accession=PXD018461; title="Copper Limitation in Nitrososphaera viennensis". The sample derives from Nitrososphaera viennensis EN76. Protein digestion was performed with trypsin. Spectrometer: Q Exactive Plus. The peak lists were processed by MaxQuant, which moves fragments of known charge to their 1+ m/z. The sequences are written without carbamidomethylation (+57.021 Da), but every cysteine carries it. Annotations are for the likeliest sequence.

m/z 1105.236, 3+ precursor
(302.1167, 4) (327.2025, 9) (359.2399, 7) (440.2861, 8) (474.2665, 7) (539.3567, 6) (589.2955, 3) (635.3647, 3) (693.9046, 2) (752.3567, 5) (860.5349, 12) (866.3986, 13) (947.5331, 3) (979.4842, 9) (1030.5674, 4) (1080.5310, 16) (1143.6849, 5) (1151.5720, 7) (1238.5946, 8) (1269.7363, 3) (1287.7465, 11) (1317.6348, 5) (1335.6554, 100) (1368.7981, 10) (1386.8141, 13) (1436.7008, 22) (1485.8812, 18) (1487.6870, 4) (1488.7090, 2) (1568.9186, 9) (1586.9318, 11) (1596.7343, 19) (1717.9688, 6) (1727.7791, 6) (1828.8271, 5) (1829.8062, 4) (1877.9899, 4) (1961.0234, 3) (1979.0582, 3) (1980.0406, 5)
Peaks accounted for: 359.2399 (y3 +LAR) | 474.2665 (y4 +D) | 589.2955 (y5 +D) | 752.3567 (y6 +Y) | 866.3986 (y7 +N) | 979.4842 (y8 +L) | 1080.5310 (y9 +T) | 1151.5720 (y10 +A) | 1238.5946 (y11 +S) | 1335.6554 (y12 +P) | 1436.7008 (y13 +T) | 1596.7343 (y14 +C) | 1727.7791 (y15 +M) | 1828.8271 (y16 +T) | 327.2025 (b3 +VLN) | 440.2861 (b4 +L) | 539.3567 (b5 +V) | 860.5349 (b8 +LAH) | 1143.6849 (b11 +PSV) | 1287.7465 (b13 +GS) | 1386.8141 (b14 +V) | 693.9046 (b14 2+) | 1485.8812 (b15 +V) | 1586.9318 (b16 +T) | 1717.9688 (b17 +M) | 1877.9899 (b18 +C) | 1979.0582 (b19 +T) | 1317.6348 (y12-H2O) | 1269.7363 (b13-H2O) | 635.3647 (b13-H2O 2+) | 1368.7981 (b14-H2O) | 1568.9186 (b16-H2O) | 1961.0234 (b19-H2O)
Peptide: VLNLVLAHPSVGSVVTMCTPSATLNYDDLAR
ID confidence: very high, 99%
Modified residues: only the fixed ones; Bonds covered: 21 of 30; Precursor neutral mass: 3312.686 Da